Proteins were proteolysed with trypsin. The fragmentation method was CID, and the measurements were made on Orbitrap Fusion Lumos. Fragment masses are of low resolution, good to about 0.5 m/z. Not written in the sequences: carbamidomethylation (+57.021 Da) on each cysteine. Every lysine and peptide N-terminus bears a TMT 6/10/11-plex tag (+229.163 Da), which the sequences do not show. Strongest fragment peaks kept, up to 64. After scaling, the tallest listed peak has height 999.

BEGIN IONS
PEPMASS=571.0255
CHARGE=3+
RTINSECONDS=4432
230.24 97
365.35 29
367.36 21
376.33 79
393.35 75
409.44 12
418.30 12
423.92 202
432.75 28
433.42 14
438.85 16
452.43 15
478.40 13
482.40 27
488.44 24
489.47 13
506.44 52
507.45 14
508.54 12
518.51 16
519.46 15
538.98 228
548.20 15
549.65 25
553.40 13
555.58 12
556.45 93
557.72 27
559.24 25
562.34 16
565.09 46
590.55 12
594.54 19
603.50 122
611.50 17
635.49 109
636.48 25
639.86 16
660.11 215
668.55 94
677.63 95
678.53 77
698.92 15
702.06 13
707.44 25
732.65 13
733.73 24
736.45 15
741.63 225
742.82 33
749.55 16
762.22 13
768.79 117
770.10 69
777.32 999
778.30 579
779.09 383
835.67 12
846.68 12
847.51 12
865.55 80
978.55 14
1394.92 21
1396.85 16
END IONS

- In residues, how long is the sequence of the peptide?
  8 residues long.

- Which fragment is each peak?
  538.98: y5^2+
423.92: y3^2+
603.50: y6^2+
635.49: b3
668.55: b7^2+
865.55: b5
376.33: y1
393.35: b1
506.44: b2
565.09: precursor-18^3+
365.35: a1
636.48: b3 isotope
733.73: y2
367.36: y2^2+
507.45: b2 isotope

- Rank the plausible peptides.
  YIETELKK
How sure: 0.99
Also possible: none close